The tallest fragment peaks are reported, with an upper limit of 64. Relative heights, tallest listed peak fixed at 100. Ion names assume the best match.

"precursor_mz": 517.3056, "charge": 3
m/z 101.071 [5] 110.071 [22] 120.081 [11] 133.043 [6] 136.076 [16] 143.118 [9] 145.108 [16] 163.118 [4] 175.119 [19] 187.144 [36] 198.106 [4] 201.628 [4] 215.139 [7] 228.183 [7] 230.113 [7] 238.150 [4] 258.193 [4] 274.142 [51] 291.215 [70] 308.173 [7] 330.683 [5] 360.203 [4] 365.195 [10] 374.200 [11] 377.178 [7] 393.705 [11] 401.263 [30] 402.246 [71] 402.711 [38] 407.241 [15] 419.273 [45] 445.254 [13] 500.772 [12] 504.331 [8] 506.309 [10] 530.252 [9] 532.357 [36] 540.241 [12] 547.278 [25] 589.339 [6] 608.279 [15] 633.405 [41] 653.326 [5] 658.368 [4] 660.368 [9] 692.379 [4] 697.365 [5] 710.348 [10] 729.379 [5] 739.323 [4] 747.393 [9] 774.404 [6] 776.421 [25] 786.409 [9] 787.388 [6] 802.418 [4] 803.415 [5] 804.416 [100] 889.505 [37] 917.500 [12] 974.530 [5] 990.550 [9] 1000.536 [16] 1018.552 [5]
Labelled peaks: y(1) at 291.215, y(2) at 419.273, y(3) at 532.357, y(4) at 633.405, b(3) at 547.278, b(3)²⁺ at 274.142, b(4) at 660.368, b(4)²⁺ at 330.683, b(5) at 747.393, b(5)²⁺ at 374.200, b(6) at 804.416, b(6)²⁺ at 402.711, b(7) at 917.500, b(8) at 1018.552, y(2)-H2O at 401.263, y(2)-NH3 at 402.246, y(2)-NH3²⁺ at 201.628, b(3)-NH3 at 530.252, b(5)-H2O at 729.379, b(5)-H2O²⁺ at 365.195, b(6)-H2O at 786.409, b(6)-NH3 at 787.388, b(6)-H2O²⁺ at 393.705, b(8)-H2O at 1000.536, b(8)-H2O²⁺ at 500.772, a(6) at 776.421, a(7) at 889.505, a(8) at 990.550, IT-CO internal at 187.144, IT internal at 215.139, immonium Q at 101.071, intact tag at 145.108
Likeliest peptide: [+144.1021]-RMDLSGITLQK[+144.1021]
Chance of being right: 0.99
Modifications: an iTRAQ 4-plex tag on the N-terminus and an iTRAQ 4-plex tag on K11
Calculated monoisotopic mass: 1548.8901 Da
Precursor error: +3.1 ppm
Explained intensity: 75%
Organism: Mus musculus
Observed mass: 1548.895 Da
Residues the ladder does not order: R1-D3

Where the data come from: Species of origin: Mus musculus. Recorded for this sample: material: sperm; itraq mix: Cmtm4 knockout and wild type. Enzymatic digestion was performed using trypsin. The instrument in this experiment was Q Exactive.